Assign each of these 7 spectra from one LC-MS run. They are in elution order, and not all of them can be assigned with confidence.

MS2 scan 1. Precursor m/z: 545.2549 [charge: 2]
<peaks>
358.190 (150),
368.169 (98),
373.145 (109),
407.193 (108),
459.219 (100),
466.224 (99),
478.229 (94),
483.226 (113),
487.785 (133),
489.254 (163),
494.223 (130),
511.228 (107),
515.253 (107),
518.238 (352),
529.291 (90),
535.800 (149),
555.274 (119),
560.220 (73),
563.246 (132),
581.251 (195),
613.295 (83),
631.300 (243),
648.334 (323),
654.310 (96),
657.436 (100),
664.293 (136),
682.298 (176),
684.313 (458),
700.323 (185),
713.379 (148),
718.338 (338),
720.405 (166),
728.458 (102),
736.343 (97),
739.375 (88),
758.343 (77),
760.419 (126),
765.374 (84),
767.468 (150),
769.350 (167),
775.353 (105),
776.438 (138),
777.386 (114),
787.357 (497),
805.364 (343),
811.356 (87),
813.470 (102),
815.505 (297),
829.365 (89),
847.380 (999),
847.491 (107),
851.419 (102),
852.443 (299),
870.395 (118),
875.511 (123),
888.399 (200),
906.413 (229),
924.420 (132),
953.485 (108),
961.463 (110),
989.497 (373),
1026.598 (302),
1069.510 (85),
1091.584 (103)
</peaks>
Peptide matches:
  EIYKDSSTF 90%
Ion assignments:
<peaks>
358.190 (150) <unknown>,
368.169 (98) <unknown>,
373.145 (109) <unknown>,
407.193 (108) <internal YKD>,
459.219 (100) <unknown>,
466.224 (99) <unknown>,
478.229 (94) <unknown>,
483.226 (113) <unknown>,
487.785 (133) <unknown>,
489.254 (163) <unknown>,
494.223 (130) <internal YKDS>,
511.228 (107) <unknown>,
515.253 (107) <unknown>,
518.238 (352) <unknown>,
529.291 (90) <unknown>,
535.800 (149) <unknown>,
555.274 (119) <unknown>,
560.220 (73) <unknown>,
563.246 (132) <unknown>,
581.251 (195) <unknown>,
613.295 (83) <unknown>,
631.300 (243) <b5-H2O>,
648.334 (323) <unknown>,
654.310 (96) <unknown>,
657.436 (100) <unknown>,
664.293 (136) <unknown>,
682.298 (176) <unknown>,
684.313 (458) <y6>,
700.323 (185) <unknown>,
713.379 (148) <unknown>,
718.338 (338) <b6-H2O>,
720.405 (166) <unknown>,
728.458 (102) <unknown>,
736.343 (97) <b6>,
739.375 (88) <unknown>,
758.343 (77) <unknown>,
760.419 (126) <unknown>,
765.374 (84) <unknown>,
767.468 (150) <unknown>,
769.350 (167) <unknown>,
775.353 (105) <unknown>,
776.438 (138) <unknown>,
777.386 (114) <unknown>,
787.357 (497) <unknown>,
805.364 (343) <b7-H2O>,
811.356 (87) <unknown>,
813.470 (102) <unknown>,
815.505 (297) <unknown>,
829.365 (89) <y7-H2O>,
847.380 (999) <y7>,
847.491 (107) <unknown>,
851.419 (102) <unknown>,
852.443 (299) <unknown>,
870.395 (118) <unknown>,
875.511 (123) <unknown>,
888.399 (200) <unknown>,
906.413 (229) <b8-H2O>,
924.420 (132) <b8>,
953.485 (108) <unknown>,
961.463 (110) <unknown>,
989.497 (373) <unknown>,
1026.598 (302) <unknown>,
1069.510 (85) <unknown>,
1091.584 (103) <unknown>
</peaks>

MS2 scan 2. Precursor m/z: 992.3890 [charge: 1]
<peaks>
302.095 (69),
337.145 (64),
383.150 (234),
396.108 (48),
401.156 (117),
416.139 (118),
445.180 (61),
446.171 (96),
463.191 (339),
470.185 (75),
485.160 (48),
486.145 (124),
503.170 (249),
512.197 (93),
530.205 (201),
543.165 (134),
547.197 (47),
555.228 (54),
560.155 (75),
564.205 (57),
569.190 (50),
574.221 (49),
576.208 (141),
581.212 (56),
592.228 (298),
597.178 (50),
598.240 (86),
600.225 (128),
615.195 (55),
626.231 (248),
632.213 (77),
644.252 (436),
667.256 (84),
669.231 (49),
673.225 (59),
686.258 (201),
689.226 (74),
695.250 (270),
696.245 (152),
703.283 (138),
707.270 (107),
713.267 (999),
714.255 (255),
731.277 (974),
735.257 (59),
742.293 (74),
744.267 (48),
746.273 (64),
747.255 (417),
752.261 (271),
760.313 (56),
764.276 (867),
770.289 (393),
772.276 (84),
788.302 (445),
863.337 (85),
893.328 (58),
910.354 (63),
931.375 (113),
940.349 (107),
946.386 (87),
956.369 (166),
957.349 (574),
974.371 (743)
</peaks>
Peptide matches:
  EVGDENSGW 99%
Ion assignments:
<peaks>
302.095 (69) <internal GDE>,
337.145 (64) <unknown>,
383.150 (234) <b4-H2O>,
396.108 (48) <unknown>,
401.156 (117) <b4>,
416.139 (118) <internal GDEN>,
445.180 (61) <y4-H2O>,
446.171 (96) <y4-NH3>,
463.191 (339) <y4>,
470.185 (75) <unknown>,
485.160 (48) <unknown>,
486.145 (124) <unknown>,
503.170 (249) <unknown>,
512.197 (93) <b5-H2O>,
530.205 (201) <b5>,
543.165 (134) <unknown>,
547.197 (47) <unknown>,
555.228 (54) <unknown>,
560.155 (75) <unknown>,
564.205 (57) <unknown>,
569.190 (50) <unknown>,
574.221 (49) <y5-H2O>,
576.208 (141) <unknown>,
581.212 (56) <unknown>,
592.228 (298) <y5>,
597.178 (50) <unknown>,
598.240 (86) <unknown>,
600.225 (128) <unknown>,
615.195 (55) <unknown>,
626.231 (248) <b6-H2O>,
632.213 (77) <unknown>,
644.252 (436) <b6>,
667.256 (84) <unknown>,
669.231 (49) <unknown>,
673.225 (59) <unknown>,
686.258 (201) <unknown>,
689.226 (74) <unknown>,
695.250 (270) <unknown>,
696.245 (152) <unknown>,
703.283 (138) <a7>,
707.270 (107) <y6>,
713.267 (999) <b7-H2O>,
714.255 (255) <b7-NH3>,
731.277 (974) <b7>,
735.257 (59) <unknown>,
742.293 (74) <unknown>,
744.267 (48) <unknown>,
746.273 (64) <y7-H2O>,
747.255 (417) <y7-NH3>,
752.261 (271) <unknown>,
760.313 (56) <a8>,
764.276 (867) <y7>,
770.289 (393) <b8-H2O>,
772.276 (84) <unknown>,
788.302 (445) <b8>,
863.337 (85) <y8>,
893.328 (58) <unknown>,
910.354 (63) <unknown>,
931.375 (113) <unknown>,
940.349 (107) <unknown>,
946.386 (87) <unknown>,
956.369 (166) <unknown>,
957.349 (574) <unknown>,
974.371 (743) <precursor-H2O>
</peaks>

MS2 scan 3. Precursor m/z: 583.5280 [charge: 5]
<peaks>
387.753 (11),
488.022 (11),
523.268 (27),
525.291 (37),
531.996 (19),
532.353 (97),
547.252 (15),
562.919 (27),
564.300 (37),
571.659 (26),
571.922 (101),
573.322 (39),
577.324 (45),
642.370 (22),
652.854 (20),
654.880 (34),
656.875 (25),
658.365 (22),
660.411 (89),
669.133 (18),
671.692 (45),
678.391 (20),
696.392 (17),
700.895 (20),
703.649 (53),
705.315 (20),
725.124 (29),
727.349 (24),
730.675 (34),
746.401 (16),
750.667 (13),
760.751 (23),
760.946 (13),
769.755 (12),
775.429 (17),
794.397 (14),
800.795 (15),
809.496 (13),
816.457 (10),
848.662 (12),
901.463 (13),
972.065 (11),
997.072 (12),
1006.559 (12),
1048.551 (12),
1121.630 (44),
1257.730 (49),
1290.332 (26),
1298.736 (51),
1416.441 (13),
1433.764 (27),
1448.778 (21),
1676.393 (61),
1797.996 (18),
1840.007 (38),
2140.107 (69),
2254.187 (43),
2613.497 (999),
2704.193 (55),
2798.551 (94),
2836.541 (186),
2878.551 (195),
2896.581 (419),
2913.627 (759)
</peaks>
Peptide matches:
  NWTVLYRRKHKKGQSEEIQKKRT 60%
  other 40%
Ion assignments:
<peaks>
387.753 (11) <unknown>,
488.022 (11) <unknown>,
523.268 (27) <unknown>,
525.291 (37) <unknown>,
531.996 (19) <unknown>,
532.353 (97) <y4>,
547.252 (15) <unknown>,
562.919 (27) <unknown>,
564.300 (37) <unknown>,
571.659 (26) <unknown>,
571.922 (101) <unknown>,
573.322 (39) <unknown>,
577.324 (45) <unknown>,
642.370 (22) <unknown>,
652.854 (20) <unknown>,
654.880 (34) <unknown>,
656.875 (25) <unknown>,
658.365 (22) <unknown>,
660.411 (89) <y5>,
669.133 (18) <unknown>,
671.692 (45) <unknown>,
678.391 (20) <unknown>,
696.392 (17) <unknown>,
700.895 (20) <unknown>,
703.649 (53) <unknown>,
705.315 (20) <unknown>,
725.124 (29) <unknown>,
727.349 (24) <unknown>,
730.675 (34) <unknown>,
746.401 (16) <unknown>,
750.667 (13) <unknown>,
760.751 (23) <unknown>,
760.946 (13) <unknown>,
769.755 (12) <unknown>,
775.429 (17) <unknown>,
794.397 (14) <unknown>,
800.795 (15) <unknown>,
809.496 (13) <unknown>,
816.457 (10) <unknown>,
848.662 (12) <unknown>,
901.463 (13) <unknown>,
972.065 (11) <unknown>,
997.072 (12) <unknown>,
1006.559 (12) <b16 2+>,
1048.551 (12) <unknown>,
1121.630 (44) <unknown>,
1257.730 (49) <unknown>,
1290.332 (26) <unknown>,
1298.736 (51) <y21-NH3 2+>,
1416.441 (13) <unknown>,
1433.764 (27) <unknown>,
1448.778 (21) <unknown>,
1676.393 (61) <unknown>,
1797.996 (18) <unknown>,
1840.007 (38) <unknown>,
2140.107 (69) <unknown>,
2254.187 (43) <b18>,
2613.497 (999) <y21>,
2704.193 (55) <unknown>,
2798.551 (94) <unknown>,
2836.541 (186) <unknown>,
2878.551 (195) <unknown>,
2896.581 (419) <unknown>,
2913.627 (759) <precursor>
</peaks>

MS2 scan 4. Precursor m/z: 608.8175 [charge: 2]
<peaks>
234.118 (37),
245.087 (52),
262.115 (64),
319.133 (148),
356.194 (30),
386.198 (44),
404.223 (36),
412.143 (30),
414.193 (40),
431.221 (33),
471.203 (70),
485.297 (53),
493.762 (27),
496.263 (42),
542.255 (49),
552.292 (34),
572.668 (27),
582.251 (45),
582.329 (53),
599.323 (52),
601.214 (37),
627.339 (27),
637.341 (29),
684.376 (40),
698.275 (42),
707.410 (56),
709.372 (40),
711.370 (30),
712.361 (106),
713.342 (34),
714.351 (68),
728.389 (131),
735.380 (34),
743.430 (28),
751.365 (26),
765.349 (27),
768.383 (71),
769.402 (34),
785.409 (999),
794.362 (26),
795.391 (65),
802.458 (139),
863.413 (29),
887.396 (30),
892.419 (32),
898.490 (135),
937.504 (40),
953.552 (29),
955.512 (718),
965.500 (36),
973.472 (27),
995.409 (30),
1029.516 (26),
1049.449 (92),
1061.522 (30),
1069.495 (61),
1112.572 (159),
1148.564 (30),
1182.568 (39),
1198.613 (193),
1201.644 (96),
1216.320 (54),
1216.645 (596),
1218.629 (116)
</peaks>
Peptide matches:
  NFGIGQDIQPK 95%
Ion assignments:
<peaks>
234.118 (37) <a2>,
245.087 (52) <b2-NH3>,
262.115 (64) <b2>,
319.133 (148) <b3>,
356.194 (30) <internal GIGQ>,
386.198 (44) <unknown>,
404.223 (36) <unknown>,
412.143 (30) <unknown>,
414.193 (40) <internal IGQD>,
431.221 (33) <unknown>,
471.203 (70) <unknown>,
485.297 (53) <y4>,
493.762 (27) <unknown>,
496.263 (42) <unknown>,
542.255 (49) <unknown>,
552.292 (34) <unknown>,
572.668 (27) <unknown>,
582.251 (45) <unknown>,
582.329 (53) <y5-H2O>,
599.323 (52) <unknown>,
601.214 (37) <unknown>,
627.339 (27) <unknown>,
637.341 (29) <unknown>,
684.376 (40) <unknown>,
698.275 (42) <unknown>,
707.410 (56) <unknown>,
709.372 (40) <unknown>,
711.370 (30) <y6-NH3>,
712.361 (106) <unknown>,
713.342 (34) <unknown>,
714.351 (68) <unknown>,
728.389 (131) <y6>,
735.380 (34) <unknown>,
743.430 (28) <unknown>,
751.365 (26) <unknown>,
765.349 (27) <unknown>,
768.383 (71) <y7-NH3>,
769.402 (34) <unknown>,
785.409 (999) <y7>,
794.362 (26) <unknown>,
795.391 (65) <unknown>,
802.458 (139) <unknown>,
863.413 (29) <unknown>,
887.396 (30) <unknown>,
892.419 (32) <unknown>,
898.490 (135) <y8>,
937.504 (40) <y9-H2O>,
953.552 (29) <unknown>,
955.512 (718) <y9>,
965.500 (36) <unknown>,
973.472 (27) <b9>,
995.409 (30) <unknown>,
1029.516 (26) <unknown>,
1049.449 (92) <unknown>,
1061.522 (30) <unknown>,
1069.495 (61) <unknown>,
1112.572 (159) <unknown>,
1148.564 (30) <unknown>,
1182.568 (39) <unknown>,
1198.613 (193) <unknown>,
1201.644 (96) <unknown>,
1216.320 (54) <unknown>,
1216.645 (596) <unknown>,
1218.629 (116) <unknown>
</peaks>

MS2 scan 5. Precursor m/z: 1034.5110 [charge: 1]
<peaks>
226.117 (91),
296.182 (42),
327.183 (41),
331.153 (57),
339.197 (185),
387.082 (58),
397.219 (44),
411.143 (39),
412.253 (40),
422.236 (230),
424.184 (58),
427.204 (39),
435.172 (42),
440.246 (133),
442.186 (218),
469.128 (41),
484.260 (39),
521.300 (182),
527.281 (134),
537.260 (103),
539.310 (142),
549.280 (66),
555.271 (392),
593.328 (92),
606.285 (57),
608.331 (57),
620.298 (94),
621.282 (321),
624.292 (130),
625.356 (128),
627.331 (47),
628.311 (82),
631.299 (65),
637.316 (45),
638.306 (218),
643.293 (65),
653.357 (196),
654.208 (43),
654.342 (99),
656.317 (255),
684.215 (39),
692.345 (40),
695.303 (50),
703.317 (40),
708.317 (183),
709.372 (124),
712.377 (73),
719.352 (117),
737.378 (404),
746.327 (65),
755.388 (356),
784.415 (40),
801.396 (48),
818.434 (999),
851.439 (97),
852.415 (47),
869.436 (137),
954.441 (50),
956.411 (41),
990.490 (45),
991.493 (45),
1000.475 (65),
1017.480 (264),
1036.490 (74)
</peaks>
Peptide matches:
  SEPQITVNF 99%
Ion assignments:
<peaks>
226.117 (91) <internal PQ>,
296.182 (42) <unknown>,
327.183 (41) <unknown>,
331.153 (57) <unknown>,
339.197 (185) <internal PQI>,
387.082 (58) <unknown>,
397.219 (44) <unknown>,
411.143 (39) <unknown>,
412.253 (40) <unknown>,
422.236 (230) <unknown>,
424.184 (58) <b4-H2O>,
427.204 (39) <unknown>,
435.172 (42) <unknown>,
440.246 (133) <internal PQIT>,
442.186 (218) <b4>,
469.128 (41) <unknown>,
484.260 (39) <unknown>,
521.300 (182) <unknown>,
527.281 (134) <a5>,
537.260 (103) <b5-H2O>,
539.310 (142) <internal PQITV>,
549.280 (66) <unknown>,
555.271 (392) <b5>,
593.328 (92) <y5>,
606.285 (57) <unknown>,
608.331 (57) <unknown>,
620.298 (94) <unknown>,
621.282 (321) <unknown>,
624.292 (130) <unknown>,
625.356 (128) <unknown>,
627.331 (47) <unknown>,
628.311 (82) <unknown>,
631.299 (65) <unknown>,
637.316 (45) <unknown>,
638.306 (218) <b6-H2O>,
643.293 (65) <unknown>,
653.357 (196) <internal PQITVN>,
654.208 (43) <unknown>,
654.342 (99) <unknown>,
656.317 (255) <b6>,
684.215 (39) <unknown>,
692.345 (40) <unknown>,
695.303 (50) <unknown>,
703.317 (40) <unknown>,
708.317 (183) <unknown>,
709.372 (124) <unknown>,
712.377 (73) <unknown>,
719.352 (117) <unknown>,
737.378 (404) <b7-H2O>,
746.327 (65) <unknown>,
755.388 (356) <b7>,
784.415 (40) <unknown>,
801.396 (48) <y7-NH3>,
818.434 (999) <y7>,
851.439 (97) <b8-H2O>,
852.415 (47) <b8-NH3>,
869.436 (137) <b8>,
954.441 (50) <unknown>,
956.411 (41) <unknown>,
990.490 (45) <unknown>,
991.493 (45) <unknown>,
1000.475 (65) <unknown>,
1017.480 (264) <precursor-NH3>,
1036.490 (74) <unknown>
</peaks>

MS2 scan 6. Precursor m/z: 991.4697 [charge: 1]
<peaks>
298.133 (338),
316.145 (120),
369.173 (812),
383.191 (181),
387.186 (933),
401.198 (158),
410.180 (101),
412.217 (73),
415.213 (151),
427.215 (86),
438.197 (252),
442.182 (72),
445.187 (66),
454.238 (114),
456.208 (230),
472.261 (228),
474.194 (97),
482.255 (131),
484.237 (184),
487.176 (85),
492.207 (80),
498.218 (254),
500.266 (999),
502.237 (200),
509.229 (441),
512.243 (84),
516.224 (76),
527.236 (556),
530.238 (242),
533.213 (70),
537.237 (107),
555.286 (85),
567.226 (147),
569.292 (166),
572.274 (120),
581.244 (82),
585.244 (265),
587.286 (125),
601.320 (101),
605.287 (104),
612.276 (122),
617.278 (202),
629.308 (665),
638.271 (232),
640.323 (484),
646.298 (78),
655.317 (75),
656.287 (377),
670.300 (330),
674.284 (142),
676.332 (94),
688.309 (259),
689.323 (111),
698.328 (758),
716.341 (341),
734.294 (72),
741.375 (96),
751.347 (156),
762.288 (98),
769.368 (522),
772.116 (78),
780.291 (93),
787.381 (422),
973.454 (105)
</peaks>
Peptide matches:
  DVTAIESAW 99%
Ion assignments:
<peaks>
298.133 (338) <unknown>,
316.145 (120) <b3>,
369.173 (812) <b4-H2O>,
383.191 (181) <unknown>,
387.186 (933) <b4>,
401.198 (158) <internal AIES>,
410.180 (101) <unknown>,
412.217 (73) <unknown>,
415.213 (151) <internal TAIE>,
427.215 (86) <unknown>,
438.197 (252) <unknown>,
442.182 (72) <unknown>,
445.187 (66) <unknown>,
454.238 (114) <unknown>,
456.208 (230) <unknown>,
472.261 (228) <unknown>,
474.194 (97) <y4-H2O>,
482.255 (131) <b5-H2O>,
484.237 (184) <unknown>,
487.176 (85) <unknown>,
492.207 (80) <y4>,
498.218 (254) <unknown>,
500.266 (999) <b5>,
502.237 (200) <unknown>,
509.229 (441) <unknown>,
512.243 (84) <unknown>,
516.224 (76) <unknown>,
527.236 (556) <unknown>,
530.238 (242) <unknown>,
533.213 (70) <unknown>,
537.237 (107) <unknown>,
555.286 (85) <unknown>,
567.226 (147) <unknown>,
569.292 (166) <unknown>,
572.274 (120) <unknown>,
581.244 (82) <unknown>,
585.244 (265) <unknown>,
587.286 (125) <y5-H2O>,
601.320 (101) <a6>,
605.287 (104) <y5>,
612.276 (122) <unknown>,
617.278 (202) <unknown>,
629.308 (665) <b6>,
638.271 (232) <unknown>,
640.323 (484) <unknown>,
646.298 (78) <unknown>,
655.317 (75) <unknown>,
656.287 (377) <unknown>,
670.300 (330) <unknown>,
674.284 (142) <unknown>,
676.332 (94) <y6>,
688.309 (259) <unknown>,
689.323 (111) <unknown>,
698.328 (758) <b7-H2O>,
716.341 (341) <b7>,
734.294 (72) <unknown>,
741.375 (96) <unknown>,
751.347 (156) <unknown>,
762.288 (98) <unknown>,
769.368 (522) <b8-H2O>,
772.116 (78) <unknown>,
780.291 (93) <unknown>,
787.381 (422) <b8>,
973.454 (105) <precursor-H2O>
</peaks>

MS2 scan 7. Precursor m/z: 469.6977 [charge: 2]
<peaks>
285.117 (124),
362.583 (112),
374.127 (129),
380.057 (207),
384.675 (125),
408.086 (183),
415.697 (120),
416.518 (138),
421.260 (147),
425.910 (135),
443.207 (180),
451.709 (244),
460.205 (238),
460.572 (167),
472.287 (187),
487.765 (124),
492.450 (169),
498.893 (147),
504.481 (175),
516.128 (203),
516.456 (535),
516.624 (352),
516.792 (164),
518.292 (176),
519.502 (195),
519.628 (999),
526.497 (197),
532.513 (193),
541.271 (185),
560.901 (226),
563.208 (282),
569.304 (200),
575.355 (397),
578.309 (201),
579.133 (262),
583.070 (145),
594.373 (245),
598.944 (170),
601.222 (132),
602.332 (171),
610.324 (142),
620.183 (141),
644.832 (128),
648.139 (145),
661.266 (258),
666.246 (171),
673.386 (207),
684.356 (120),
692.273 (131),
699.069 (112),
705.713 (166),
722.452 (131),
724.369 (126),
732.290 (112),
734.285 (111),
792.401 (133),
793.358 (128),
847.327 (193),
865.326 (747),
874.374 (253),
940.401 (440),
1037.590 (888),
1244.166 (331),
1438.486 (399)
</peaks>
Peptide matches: no peptide assigned

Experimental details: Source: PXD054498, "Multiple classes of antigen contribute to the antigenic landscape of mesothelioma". Sample species: Homo sapiens. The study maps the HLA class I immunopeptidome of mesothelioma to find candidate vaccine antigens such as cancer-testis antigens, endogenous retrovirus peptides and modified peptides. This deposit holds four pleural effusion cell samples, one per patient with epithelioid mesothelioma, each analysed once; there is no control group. Sample preparation did not include digestion with a protease. The experiment used Bruker Daltonics timsTOF series as its mass spectrometer.